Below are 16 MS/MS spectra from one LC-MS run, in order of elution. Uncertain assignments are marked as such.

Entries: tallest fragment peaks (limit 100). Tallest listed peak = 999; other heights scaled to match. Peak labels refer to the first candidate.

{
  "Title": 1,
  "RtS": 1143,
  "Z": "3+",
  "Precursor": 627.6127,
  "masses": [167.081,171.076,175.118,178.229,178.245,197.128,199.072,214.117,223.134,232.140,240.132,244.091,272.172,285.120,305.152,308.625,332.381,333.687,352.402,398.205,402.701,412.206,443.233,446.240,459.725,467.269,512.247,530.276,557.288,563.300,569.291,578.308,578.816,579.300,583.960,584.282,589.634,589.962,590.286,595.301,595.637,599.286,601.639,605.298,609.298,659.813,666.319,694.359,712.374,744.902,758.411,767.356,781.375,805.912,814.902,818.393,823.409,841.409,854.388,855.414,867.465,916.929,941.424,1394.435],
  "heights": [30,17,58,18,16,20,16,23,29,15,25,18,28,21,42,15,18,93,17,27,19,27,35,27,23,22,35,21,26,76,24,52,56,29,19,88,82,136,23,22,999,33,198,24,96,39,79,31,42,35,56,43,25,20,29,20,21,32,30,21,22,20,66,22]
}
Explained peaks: 175.118 (y1), 512.247 (y4), 609.298 (y5), 305.152 (y5^2), 666.319 (y6), 767.356 (y7), 854.388 (y8), 941.424 (y9), 443.233 (b4), 530.276 (b5), 599.286 (b6-H3PO4), 712.374 (b7-H3PO4), 841.409 (b8-H3PO4)
Best match: RASQSS(ph)LESSTGPSYSR selected as M+1 [very likely, 85%]; else RASQS(ph)SLESSTGPSYSR selected as M+1 [long shot, 15%]
Too few site-determining ions to place the modification firmly.
Mods: phosphorylation on S6
Cleavages seen: 9 of 16
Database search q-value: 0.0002

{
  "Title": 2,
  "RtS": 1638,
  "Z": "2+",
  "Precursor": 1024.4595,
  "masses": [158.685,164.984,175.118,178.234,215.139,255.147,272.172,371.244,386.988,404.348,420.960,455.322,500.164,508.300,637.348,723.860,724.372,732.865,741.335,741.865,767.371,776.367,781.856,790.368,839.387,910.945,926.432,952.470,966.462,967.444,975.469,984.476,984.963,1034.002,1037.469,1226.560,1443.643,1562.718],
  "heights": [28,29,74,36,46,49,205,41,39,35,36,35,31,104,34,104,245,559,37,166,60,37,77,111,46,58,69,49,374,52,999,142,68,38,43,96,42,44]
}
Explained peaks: 175.118 (y1), 272.172 (y2), 371.244 (y3), 508.300 (y4), 637.348 (y5), 724.372 (y6), 839.387 (y7), 926.432 (y8), 1562.718 (y13), 781.856 (y13^2), 255.147 (y2-NH3), 1037.469 (y9-H2O), 732.865 (y13-H3PO4^2), 910.945 (y16-H3PO4^2), 1226.560 (b11-H3PO4), 790.368 (b14-H3PO4^2), 215.139 (a2), 975.469 (prec-H3PO4^2)
Best match: EIQN(deam)GT(ph)LRESDSEHVPR [very likely, 90%]
Mods: deamidation on N4 and phosphorylation on T6
Cleavages seen: 9 of 16

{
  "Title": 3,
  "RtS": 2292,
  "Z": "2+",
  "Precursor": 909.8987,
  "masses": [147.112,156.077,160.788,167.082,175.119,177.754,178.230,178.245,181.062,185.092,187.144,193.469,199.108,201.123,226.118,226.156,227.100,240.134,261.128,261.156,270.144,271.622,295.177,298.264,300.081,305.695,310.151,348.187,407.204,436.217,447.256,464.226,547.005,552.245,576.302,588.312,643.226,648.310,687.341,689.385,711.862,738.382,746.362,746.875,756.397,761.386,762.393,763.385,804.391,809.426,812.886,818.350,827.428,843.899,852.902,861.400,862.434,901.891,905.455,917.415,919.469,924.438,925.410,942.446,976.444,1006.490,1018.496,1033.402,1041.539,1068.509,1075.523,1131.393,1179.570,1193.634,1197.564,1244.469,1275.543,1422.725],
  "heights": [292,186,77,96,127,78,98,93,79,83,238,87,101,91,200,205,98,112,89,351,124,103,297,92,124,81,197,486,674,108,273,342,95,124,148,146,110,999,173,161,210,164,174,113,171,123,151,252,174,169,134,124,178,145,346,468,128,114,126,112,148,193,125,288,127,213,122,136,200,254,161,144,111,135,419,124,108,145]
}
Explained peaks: 156.077 (y1), 310.151 (y3), 407.204 (y4), 464.226 (y5), 648.310 (y7), 862.434 (y9), 919.469 (y10), 1006.490 (y11), 436.217 (int(PSGPP))
Best match: T(ph)LSQSSESGTLPSGPPGH [long shot, 35%]; else TLSQS(ph)SESGTLPSGPPGH [long shot, 30%]; else TLS(ph)QSSESGTLPSGPPGH [long shot, 20%]; else TLSQSS(ph)ESGTLPSGPPGH [long shot, 15%]
Too few site-determining ions to place the modification firmly.

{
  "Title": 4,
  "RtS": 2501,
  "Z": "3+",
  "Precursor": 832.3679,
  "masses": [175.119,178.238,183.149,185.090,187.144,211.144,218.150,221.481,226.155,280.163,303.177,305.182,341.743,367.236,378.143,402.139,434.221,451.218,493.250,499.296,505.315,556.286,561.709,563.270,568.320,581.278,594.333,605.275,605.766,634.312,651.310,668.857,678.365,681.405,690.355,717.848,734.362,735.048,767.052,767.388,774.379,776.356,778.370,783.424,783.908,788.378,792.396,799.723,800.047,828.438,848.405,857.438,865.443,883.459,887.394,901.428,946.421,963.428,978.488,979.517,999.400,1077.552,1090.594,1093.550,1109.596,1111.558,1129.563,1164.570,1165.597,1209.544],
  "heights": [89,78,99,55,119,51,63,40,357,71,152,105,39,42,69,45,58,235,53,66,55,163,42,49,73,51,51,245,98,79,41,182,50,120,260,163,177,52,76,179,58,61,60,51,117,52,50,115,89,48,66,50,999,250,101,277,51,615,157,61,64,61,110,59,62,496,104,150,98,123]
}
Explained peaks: 218.150 (y2), 305.182 (y3), 434.221 (y4), 563.270 (y5), 634.312 (y6), 999.400 (y9), 1209.544 (y11), 605.275 (y11^2), 717.848 (y13^2), 499.296 (b4), 901.428 (y9-H3PO4), 451.218 (y9-H3PO4^2), 1111.558 (y11-H3PO4), 556.286 (y11-H3PO4^2), 668.857 (y13-H3PO4^2), 568.320 (b5-H3PO4), 681.405 (b6-H3PO4), 848.405 (b7-H3PO4), 963.428 (b8-H3PO4), 187.144 (a2), 799.723 (prec-H3PO4^3), 378.143 (int(PLS(ph)))
Best match: TLQRS(ph)LS(ph)DPKPLS(ph)PTAEESAK [likely, 75%]; else TLQRS(ph)LS(ph)DPKPLSPT(ph)AEESAK [long shot, 10%]; else T(ph)LQRSLS(ph)DPKPLS(ph)PTAEESAK [long shot, 10%]
Too few site-determining ions to place the modification firmly.

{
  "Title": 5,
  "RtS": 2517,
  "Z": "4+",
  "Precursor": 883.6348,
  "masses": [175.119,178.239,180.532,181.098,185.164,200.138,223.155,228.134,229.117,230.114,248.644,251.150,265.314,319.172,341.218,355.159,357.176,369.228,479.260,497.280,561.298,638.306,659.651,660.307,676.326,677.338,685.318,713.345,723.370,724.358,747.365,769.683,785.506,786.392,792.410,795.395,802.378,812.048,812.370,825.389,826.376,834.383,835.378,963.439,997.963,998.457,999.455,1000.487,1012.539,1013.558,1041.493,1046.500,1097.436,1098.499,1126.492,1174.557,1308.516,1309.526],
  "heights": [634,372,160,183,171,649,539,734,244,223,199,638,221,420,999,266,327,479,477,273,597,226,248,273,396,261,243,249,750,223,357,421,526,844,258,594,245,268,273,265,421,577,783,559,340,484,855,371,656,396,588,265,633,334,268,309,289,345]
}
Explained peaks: 175.119 (y1), 561.298 (y5), 676.326 (y6), 747.365 (y7), 963.439 (y9), 1126.492 (y10), 685.318 (y12^2), 251.150 (b2), 834.383 (b14-H2O^2), 223.155 (a2)
Best match: HLT(ph)QQDTRPAEQSLDMDDKDYSEADGLSER selected as M+1 [toss-up, 55%]; else HLTQQDT(ph)RPAEQSLDMDDKDYSEADGLSER selected as M+1 [long shot, 20%]; else HLTQQDTRPAEQS(ph)LDMDDKDYSEADGLSER selected as M+1 [long shot, 15%]
Too few site-determining ions to place the modification firmly.

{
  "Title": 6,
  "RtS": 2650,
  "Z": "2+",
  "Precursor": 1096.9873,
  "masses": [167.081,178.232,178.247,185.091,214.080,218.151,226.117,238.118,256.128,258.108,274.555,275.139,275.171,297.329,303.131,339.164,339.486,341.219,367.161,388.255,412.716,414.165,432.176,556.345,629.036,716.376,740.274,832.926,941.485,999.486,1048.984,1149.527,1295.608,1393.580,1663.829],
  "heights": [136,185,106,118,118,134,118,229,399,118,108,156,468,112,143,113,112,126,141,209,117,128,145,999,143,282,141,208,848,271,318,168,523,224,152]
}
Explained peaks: 218.151 (y2), 275.171 (y3), 388.255 (y4), 556.345 (y6), 716.376 (y7), 941.485 (y10), 1393.580 (y16), 303.131 (b4), 432.176 (b5), 1295.608 (y16-H3PO4), 1663.829 (y20-H3PO4), 214.080 (b3-H2O), 414.165 (b5-H2O), 167.081 (int(PS-H2O)), 185.091 (int(PS)), 226.117 (int(PGA)), 238.118 (int(PSA-H2O)), 256.128 (int(PSA)), 258.108 (int(GAE))
Best match: SSGAEPSALGGGGGS(ph)PGAC(cam)PALGAK [very likely, 90%]
Mods: phosphorylation on S15 and carbamidomethylation on C19
Cleavages seen: 9 of 24
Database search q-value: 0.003
Peptide ends: one end was not made by the enzyme

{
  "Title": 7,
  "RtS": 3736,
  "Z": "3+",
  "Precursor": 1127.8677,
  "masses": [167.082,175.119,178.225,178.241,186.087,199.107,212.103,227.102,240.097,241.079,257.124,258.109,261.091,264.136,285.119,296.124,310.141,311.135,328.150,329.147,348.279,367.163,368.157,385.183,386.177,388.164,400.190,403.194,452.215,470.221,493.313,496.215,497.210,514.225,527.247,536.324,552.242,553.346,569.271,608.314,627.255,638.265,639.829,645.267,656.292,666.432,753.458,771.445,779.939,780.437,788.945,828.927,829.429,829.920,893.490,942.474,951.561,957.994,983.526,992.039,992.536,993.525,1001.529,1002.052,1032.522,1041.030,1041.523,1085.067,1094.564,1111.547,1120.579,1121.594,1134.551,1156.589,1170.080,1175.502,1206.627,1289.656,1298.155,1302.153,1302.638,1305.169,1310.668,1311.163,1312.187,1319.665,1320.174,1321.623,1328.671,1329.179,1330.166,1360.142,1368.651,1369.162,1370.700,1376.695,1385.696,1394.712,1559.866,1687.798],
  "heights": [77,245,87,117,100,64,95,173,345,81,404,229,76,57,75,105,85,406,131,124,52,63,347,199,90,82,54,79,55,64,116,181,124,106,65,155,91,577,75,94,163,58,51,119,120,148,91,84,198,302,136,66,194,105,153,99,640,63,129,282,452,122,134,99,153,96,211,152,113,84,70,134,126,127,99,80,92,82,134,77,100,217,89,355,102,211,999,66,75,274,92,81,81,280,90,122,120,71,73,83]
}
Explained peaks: 175.119 (y1), 553.346 (y5), 666.432 (y6), 753.458 (y7), 951.561 (y9), 828.927 (y15^2), 1041.030 (y19^2), 258.109 (b2), 329.147 (b3), 514.225 (b5), 645.267 (b6), 536.324 (y5-NH3), 779.939 (y15-H3PO4^2), 992.039 (y19-H3PO4^2), 1085.067 (y21-H3PO4^2), 1120.579 (y22-H3PO4^2), 1206.627 (y24-H3PO4^2), 1360.142 (y26-NH3^2), 240.097 (b2-H2O), 241.079 (b2-NH3), 311.135 (b3-H2O), 368.157 (b4-H2O), 496.215 (b5-H2O), 627.255 (b6-H2O), 257.124 (int(QAG)), 310.141 (int(PET-H2O)), 328.150 (int(PET)), 385.183 (int(QAGQ)), 388.164 (int(AGQM)), 527.247 (int(PETAAG)), 780.437 (y15-H3PO4^2 iso1), 829.429 (y15^2 iso1), 992.536 (y19-H3PO4^2 iso1), 1041.523 (y19^2 iso1)
Best match: EQAGQMPETAAGEPTPEPPRTSS(ph)PTSLPPLAR selected as M+1 [likely, 70%]; else EQAGQMPETAAGEPTPEPPRTS(ph)SPTSLPPLAR selected as M+1 [long shot, 10%]; else EQAGQMPETAAGEPTPEPPRT(ph)SSPTSLPPLAR selected as M+1 [long shot, 5%]
Too few site-determining ions to place the modification firmly.

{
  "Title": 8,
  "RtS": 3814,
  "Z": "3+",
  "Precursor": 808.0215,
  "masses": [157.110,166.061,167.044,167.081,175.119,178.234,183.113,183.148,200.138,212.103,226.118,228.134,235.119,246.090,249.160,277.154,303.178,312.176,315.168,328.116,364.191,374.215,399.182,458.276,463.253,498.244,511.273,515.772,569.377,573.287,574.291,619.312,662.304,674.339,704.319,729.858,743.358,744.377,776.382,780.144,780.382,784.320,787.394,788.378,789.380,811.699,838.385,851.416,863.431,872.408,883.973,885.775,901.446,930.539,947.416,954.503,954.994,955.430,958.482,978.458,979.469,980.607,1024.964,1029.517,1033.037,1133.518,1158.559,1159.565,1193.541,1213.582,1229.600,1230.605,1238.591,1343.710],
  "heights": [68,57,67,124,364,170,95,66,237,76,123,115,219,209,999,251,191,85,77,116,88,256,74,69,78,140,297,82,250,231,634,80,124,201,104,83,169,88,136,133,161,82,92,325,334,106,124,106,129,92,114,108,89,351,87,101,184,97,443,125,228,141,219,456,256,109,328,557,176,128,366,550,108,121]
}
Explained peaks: 175.119 (y1), 303.178 (y2), 374.215 (y3), 511.273 (y4), 674.339 (y5), 788.378 (y6), 958.482 (y8), 1029.517 (y9), 1158.559 (y10), 1229.600 (y11), 277.154 (b2), 364.191 (b3), 784.320 (b7), 157.110 (y1-H2O), 249.160 (a2), 789.380 (y6 iso1), 1159.565 (y10 iso1), 1230.605 (y11 iso1)
Best match: LYSSMSDT(ph)NLAEAGLNYHAQR selected as M+1 [long shot, 35%]; else LYSS(ph)MSDTNLAEAGLNYHAQR selected as M+1 [long shot, 25%]; else LYSSMS(ph)DTNLAEAGLNYHAQR selected as M+1 [long shot, 25%]; else LYS(ph)SMSDTNLAEAGLNYHAQR selected as M+1 [long shot, 10%]
Too few site-determining ions to place the modification firmly.

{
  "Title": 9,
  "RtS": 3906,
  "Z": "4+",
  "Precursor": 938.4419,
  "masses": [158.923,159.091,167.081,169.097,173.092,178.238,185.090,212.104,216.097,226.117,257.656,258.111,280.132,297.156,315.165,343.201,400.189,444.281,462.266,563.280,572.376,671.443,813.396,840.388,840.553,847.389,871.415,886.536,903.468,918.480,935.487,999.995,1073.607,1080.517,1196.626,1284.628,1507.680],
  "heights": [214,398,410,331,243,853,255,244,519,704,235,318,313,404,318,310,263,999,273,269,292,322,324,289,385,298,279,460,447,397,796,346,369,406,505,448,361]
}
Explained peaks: 444.281 (y4), 572.376 (y5), 671.443 (y6), 886.536 (y8), 1284.628 (y23^2), 216.097 (b2), 315.165 (b3), 297.156 (b3-H2O), 159.091 (W immonium)
Best match: QSVVS(ph)PSSTTQSLGHSHNSPSSEFEWSQVKPSLK selected as M+1 [long shot, 25%]; else QSVVSPS(ph)STTQSLGHSHNSPSSEFEWSQVKPSLK selected as M+1 [long shot, 10%]; else QSVVSPSS(ph)TTQSLGHSHNSPSSEFEWSQVKPSLK selected as M+1 [long shot, 10%]
Too few site-determining ions to place the modification firmly.

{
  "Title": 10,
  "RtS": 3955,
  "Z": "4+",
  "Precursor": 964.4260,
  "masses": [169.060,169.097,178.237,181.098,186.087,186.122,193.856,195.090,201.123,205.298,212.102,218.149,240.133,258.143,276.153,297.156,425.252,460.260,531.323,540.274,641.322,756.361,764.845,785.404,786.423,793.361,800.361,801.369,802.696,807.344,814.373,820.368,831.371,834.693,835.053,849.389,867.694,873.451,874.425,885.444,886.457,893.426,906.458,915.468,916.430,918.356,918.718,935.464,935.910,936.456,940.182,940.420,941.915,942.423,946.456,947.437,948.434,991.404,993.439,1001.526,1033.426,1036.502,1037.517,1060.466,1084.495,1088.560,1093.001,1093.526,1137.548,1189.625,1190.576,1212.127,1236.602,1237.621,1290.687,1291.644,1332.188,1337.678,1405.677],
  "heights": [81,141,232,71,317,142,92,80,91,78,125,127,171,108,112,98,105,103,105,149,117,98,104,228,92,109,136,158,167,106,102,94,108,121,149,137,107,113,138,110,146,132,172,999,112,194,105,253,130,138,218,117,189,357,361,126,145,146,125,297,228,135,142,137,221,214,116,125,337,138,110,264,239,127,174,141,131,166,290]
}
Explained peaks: 218.149 (y2), 460.260 (y5), 873.451 (y9), 1036.502 (y10), 1137.548 (y11), 1236.602 (y12), 1337.678 (y13), 201.123 (y2-NH3), 800.361 (b14-H3PO4^2), 893.426 (b16-H3PO4^2), 991.404 (b17-NH3^2)
Best match: S(ph)DRYSGHDDLIRSDVSDIS(ph)THTVTYGNIEGNAAK selected as M+1 [long shot, 15%]; else S(ph)DRYSGHDDLIRSDVS(ph)DISTHTVTYGNIEGNAAK selected as M+1 [long shot, 15%]; else S(ph)DRYSGHDDLIRSDVSDIST(ph)HTVTYGNIEGNAAK selected as M+1 [long shot, 5%]; else SDRYSGHDDLIRS(ph)DVS(ph)DISTHTVTYGNIEGNAAK selected as M+1 [long shot, 5%]
Too few site-determining ions to place the modification firmly.

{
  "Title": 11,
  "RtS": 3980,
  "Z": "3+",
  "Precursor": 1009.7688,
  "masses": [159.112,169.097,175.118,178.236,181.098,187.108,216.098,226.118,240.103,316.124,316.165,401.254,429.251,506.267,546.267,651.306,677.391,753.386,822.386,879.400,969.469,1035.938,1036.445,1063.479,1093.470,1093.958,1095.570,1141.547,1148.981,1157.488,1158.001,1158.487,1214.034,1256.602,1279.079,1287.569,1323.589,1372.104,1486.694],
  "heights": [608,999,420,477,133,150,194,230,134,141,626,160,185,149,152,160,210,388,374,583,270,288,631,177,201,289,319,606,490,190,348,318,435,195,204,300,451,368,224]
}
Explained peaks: 175.118 (y1), 753.386 (y6), 969.469 (y8), 1141.547 (y10), 879.400 (y15^2), 187.108 (b2), 1035.938 (y18-H3PO4^2), 1093.470 (y19-H3PO4^2), 1157.488 (y20-H3PO4^2), 1214.034 (y21-H3PO4^2), 1287.569 (y22-H3PO4^2), 169.097 (b2-H2O), 159.112 (a2), 316.165 (int(PAF)), 429.251 (int(PAFL)), 1036.445 (y18-H3PO4^2 iso1)
Best match: SVPAFLQDES(ph)DDRETDTASESSYQLR selected as M+1 [very likely, 90%]
Mods: phosphorylation on S10
Cleavages seen: 6 of 25
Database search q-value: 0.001

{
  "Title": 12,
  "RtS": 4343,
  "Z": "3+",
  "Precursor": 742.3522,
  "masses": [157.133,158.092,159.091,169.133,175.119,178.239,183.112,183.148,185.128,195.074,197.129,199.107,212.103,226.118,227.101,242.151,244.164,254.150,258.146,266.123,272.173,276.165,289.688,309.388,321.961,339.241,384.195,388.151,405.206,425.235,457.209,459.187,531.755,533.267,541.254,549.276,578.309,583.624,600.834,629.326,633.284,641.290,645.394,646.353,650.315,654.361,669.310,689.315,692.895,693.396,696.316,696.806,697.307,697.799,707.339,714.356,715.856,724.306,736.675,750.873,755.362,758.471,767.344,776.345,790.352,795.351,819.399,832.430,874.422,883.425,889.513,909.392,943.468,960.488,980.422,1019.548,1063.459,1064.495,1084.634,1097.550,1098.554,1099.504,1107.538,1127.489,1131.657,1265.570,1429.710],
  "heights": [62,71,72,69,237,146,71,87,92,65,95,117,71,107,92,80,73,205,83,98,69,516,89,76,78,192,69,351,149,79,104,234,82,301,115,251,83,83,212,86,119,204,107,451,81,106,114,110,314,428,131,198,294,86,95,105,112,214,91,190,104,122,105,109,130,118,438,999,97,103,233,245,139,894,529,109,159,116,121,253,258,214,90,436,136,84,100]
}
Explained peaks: 175.119 (y1), 276.165 (y2), 405.206 (y3), 533.267 (y4), 646.353 (y5), 832.430 (y6), 960.488 (y7), 1265.570 (b11), 158.092 (y1-NH3), 629.326 (y5-NH3), 943.468 (y7-NH3), 388.151 (b3-NH3), 736.675 (prec-NH3^3), 159.091 (W immonium)
Best match: QEFEQNASAFLQWIQETR [very likely, 90%]
Mods: none
Cleavages seen: 7 of 17
Peptide ends: one end was not made by the enzyme

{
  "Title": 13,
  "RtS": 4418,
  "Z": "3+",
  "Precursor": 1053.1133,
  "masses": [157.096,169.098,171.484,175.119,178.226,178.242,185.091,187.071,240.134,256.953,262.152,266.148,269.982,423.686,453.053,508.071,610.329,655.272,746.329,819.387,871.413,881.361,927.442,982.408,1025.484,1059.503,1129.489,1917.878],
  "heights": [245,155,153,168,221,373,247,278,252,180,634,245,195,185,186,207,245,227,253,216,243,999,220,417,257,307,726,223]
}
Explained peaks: 175.119 (y1), 262.152 (y2), 655.272 (y5), 881.361 (y7), 982.408 (y8), 1129.489 (y9), 185.091 (b2), 266.148 (b3-H2O), 157.096 (a2)
Best match: SPVSFS(ph)PTDHSLSTSSGSSVFTPEYDDSR selected as M+1 [long shot, 35%]; else SPVS(ph)FSPTDHSLSTSSGSSVFTPEYDDSR selected as M+1 [long shot, 10%]; else S(ph)PVSFSPTDHSLSTSSGSSVFTPEYDDSR selected as M+1 [long shot, 5%]; else SPVSFSPTDHS(ph)LSTSSGSSVFTPEYDDSR selected as M+1 [long shot, 5%]
Too few site-determining ions to place the modification firmly.

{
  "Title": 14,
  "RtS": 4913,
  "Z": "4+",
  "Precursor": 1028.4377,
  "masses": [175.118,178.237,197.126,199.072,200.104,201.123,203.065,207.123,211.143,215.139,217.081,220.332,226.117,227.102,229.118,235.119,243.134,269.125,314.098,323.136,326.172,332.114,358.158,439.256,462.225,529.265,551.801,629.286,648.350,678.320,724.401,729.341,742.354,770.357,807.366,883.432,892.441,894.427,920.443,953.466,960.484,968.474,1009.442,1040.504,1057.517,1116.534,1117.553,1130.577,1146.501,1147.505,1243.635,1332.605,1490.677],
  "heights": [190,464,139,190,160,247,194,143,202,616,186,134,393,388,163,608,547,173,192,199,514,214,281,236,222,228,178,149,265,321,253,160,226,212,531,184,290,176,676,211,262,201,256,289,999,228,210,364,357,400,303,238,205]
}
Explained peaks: 175.118 (y1), 648.350 (y5), 894.427 (y7), 1009.442 (y8), 1146.501 (y9), 1332.605 (y11), 1490.677 (y13), 200.104 (b2), 269.125 (b3-H2O), 953.466 (b10-NH3), 1147.505 (y9 iso1)
Best match: AQSASVESIPEVLEEC(cam)TS(ph)PADHSDSASVHDMDYVNPR selected as M+1 [long shot, 20%]; else AQS(ph)ASVESIPEVLEEC(cam)TSPADHSDSASVHDMDYVNPR selected as M+1 [long shot, 15%]; else AQSASVES(ph)IPEVLEEC(cam)TSPADHSDSASVHDMDYVNPR selected as M+1 [long shot, 10%]; else AQSAS(ph)VESIPEVLEEC(cam)TSPADHSDSASVHDMDYVNPR selected as M+1 [long shot, 10%]
Too few site-determining ions to place the modification firmly.

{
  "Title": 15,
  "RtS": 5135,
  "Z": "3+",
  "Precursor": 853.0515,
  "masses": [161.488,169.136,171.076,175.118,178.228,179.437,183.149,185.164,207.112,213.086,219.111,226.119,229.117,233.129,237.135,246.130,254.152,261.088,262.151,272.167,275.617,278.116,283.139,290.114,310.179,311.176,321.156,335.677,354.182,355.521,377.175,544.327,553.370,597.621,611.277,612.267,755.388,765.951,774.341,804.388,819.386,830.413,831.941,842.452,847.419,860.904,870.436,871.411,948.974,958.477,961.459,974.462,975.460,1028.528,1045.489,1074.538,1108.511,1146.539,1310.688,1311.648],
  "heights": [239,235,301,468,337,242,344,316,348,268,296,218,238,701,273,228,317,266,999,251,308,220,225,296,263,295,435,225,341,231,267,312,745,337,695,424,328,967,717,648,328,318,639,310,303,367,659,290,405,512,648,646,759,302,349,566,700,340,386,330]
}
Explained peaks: 175.118 (y1), 262.151 (y2), 377.175 (y3), 611.277 (y5), 774.341 (y6), 974.462 (y8), 975.460 (y8 iso1)
Best match: RAPLATMES(ph)LSDTESLYSFDSR selected as M+1 [toss-up, 55%]; else RAPLATMESLS(ph)DTESLYSFDSR selected as M+1 [long shot, 20%]; else RAPLATMESLSDT(ph)ESLYSFDSR selected as M+1 [long shot, 5%]; else RAPLAT(ph)MESLSDTESLYSFDSR selected as M+1 [long shot, 5%]
Too few site-determining ions to place the modification firmly.

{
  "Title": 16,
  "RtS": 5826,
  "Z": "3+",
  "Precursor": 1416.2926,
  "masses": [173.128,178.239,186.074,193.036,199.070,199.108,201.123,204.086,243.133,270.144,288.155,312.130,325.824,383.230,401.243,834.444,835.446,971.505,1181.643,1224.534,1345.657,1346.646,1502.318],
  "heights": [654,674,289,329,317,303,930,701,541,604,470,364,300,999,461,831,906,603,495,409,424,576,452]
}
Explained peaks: 834.444 (y7), 971.505 (y8), 1181.643 (y10), 201.123 (b2), 288.155 (b3), 401.243 (b4), 270.144 (b3-H2O), 383.230 (b4-H2O), 173.128 (a2), 243.133 (int(LE)), 835.446 (y7 iso1)
Best match: SISLLEPS(ph)ESEST(ph)PEAGGLPEVFSSDEEPLHPFSQLSR selected as M+2 [long shot, 10%]; else SISLLEPSESES(ph)T(ph)PEAGGLPEVFSSDEEPLHPFSQLSR selected as M+2 [long shot, 5%]; else SISLLEPSES(ph)EST(ph)PEAGGLPEVFSSDEEPLHPFSQLSR selected as M+2 [long shot, 5%]; else SISLLEPSESEST(ph)PEAGGLPEVFS(ph)SDEEPLHPFSQLSR selected as M+2 [long shot, 5%]
Too few site-determining ions to place the modification firmly.

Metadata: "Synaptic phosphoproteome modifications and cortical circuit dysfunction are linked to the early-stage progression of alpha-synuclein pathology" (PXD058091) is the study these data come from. Sample species: Mus musculus. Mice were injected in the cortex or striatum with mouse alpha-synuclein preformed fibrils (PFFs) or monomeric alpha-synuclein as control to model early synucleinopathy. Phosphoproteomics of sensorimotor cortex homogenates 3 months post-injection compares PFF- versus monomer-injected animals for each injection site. The sample: strain: C57; material: sensorimotor cortex homogenate; treatment: alpha-synuclein preformed fibrils; time: 3 months post-injection; extract: phosphopeptide enrichment (PolyMAC). Proteins were subjected to digestion with trypsin. Measured on Orbitrap Fusion Lumos (HCD).